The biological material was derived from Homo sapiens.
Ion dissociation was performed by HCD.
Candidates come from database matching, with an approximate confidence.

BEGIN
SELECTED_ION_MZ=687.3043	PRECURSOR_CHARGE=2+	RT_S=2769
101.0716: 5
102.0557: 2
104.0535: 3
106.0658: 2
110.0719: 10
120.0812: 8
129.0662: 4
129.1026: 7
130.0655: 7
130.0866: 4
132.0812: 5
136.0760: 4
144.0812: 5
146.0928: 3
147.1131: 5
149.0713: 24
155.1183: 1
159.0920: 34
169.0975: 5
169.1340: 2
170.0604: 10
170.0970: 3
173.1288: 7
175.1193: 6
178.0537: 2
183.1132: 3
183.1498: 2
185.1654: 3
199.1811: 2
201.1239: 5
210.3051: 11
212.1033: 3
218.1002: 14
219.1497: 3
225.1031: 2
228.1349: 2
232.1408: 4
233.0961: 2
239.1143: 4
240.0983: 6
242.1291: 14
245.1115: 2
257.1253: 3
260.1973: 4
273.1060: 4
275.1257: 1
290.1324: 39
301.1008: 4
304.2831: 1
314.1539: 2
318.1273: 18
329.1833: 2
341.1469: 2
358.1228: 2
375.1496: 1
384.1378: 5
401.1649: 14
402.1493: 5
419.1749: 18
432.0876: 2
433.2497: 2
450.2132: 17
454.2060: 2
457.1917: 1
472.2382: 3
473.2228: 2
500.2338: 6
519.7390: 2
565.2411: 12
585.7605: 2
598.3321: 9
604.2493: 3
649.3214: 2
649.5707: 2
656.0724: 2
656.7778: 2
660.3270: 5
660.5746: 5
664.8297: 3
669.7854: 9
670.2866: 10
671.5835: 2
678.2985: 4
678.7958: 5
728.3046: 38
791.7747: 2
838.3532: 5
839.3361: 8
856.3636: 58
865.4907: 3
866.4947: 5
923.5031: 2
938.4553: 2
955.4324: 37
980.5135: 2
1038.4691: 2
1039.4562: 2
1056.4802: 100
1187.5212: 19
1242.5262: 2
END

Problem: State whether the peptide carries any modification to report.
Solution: No, nothing to report.

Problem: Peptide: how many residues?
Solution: It has 11 residues.

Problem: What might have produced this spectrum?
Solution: WMTVQYDSMGR
Confidence: 0.99

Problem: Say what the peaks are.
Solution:
ion	m/z
immonium Q	101.0716
immonium M	104.0535
immonium Y	136.0760
immonium W	159.0920
TV-CO internal	173.1288
y1	175.1193
TV-H2O internal	183.1132
TV internal	201.1239
VQ internal	228.1349
y2	232.1408
MT internal	233.0961
a2	290.1324
b2	318.1273
TVQ internal	329.1833
b3-H2O	401.1649
b3	419.1749
y4	450.2132
b4-H2O	500.2338
y9-H2O²⁺	519.7390
y5	565.2411
prec-H2O²⁺	678.2985
prec-NH3²⁺	678.7958
y6	728.3046
y7-H2O	838.3532
y7-NH3	839.3361
y7	856.3636
y8	955.4324
y9-H2O	1038.4691
y9-NH3	1039.4562
y9	1056.4802
y10	1187.5212

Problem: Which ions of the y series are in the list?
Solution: y1, y2, y4, y5, y6, y7, y8, y9 and y10.

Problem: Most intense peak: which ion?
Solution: That's y9 at m/z 1056.4802, in other words the last 9 residues (TVQYDSMGR), charge 1+.

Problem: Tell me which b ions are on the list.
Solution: b2 and b3.

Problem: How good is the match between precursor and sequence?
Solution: Expected m/z 687.3025; deviation +2.7 ppm.